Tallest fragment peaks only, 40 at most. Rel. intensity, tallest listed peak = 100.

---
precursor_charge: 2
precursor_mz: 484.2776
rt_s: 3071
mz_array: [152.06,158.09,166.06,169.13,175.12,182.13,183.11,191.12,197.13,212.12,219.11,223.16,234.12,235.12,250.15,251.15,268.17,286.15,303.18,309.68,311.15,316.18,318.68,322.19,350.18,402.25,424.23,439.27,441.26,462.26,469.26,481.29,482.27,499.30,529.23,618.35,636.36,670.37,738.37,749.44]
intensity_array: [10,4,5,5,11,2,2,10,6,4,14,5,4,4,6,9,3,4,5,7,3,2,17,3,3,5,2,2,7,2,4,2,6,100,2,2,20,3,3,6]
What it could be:
#1 FAIHPVAGR, probability 99%
Modified residues: none | Formula: C45H70N14O10 | Mass error: +0.7 ppm | Bonds covered: 6 of 8 | Protein: NAD(P) transhydrogenase subunit beta (pntB, Q5LPM9) | Location: 356-364 | Taxon: Ruegeria pomeroyi | Order taken from the database: F1-A2, A7-G8
Assigned peaks: 158.09 is y1-NH3 | 169.13 is int PV-CO | 175.12 is y1 | 191.12 is a2 | 197.13 is int PV | 219.11 is b2 | 223.16 is int IH-CO | 235.12 is int HP | 250.15 is y5^2+ | 251.15 is int IH | 268.17 is int PVA | 286.15 is y3-NH3 | 303.18 is y3 | 318.68 is y6^2+ | 322.19 is int AIH | 402.25 is y4 | 441.26 is a4 | 469.26 is b4 | 482.27 is y5-NH3 | 499.30 is y5 | 636.36 is y6 | 749.44 is y7

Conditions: Species listed for the study: Alteromonas macleodii and Ruegeria pomeroyi DSS-3. Conditions of this sample: strain: DSS-3; material: cells; medium: glucose + acetate. The proteins were cleaved with trypsin. Mass spectrometer used: Orbitrap Fusion.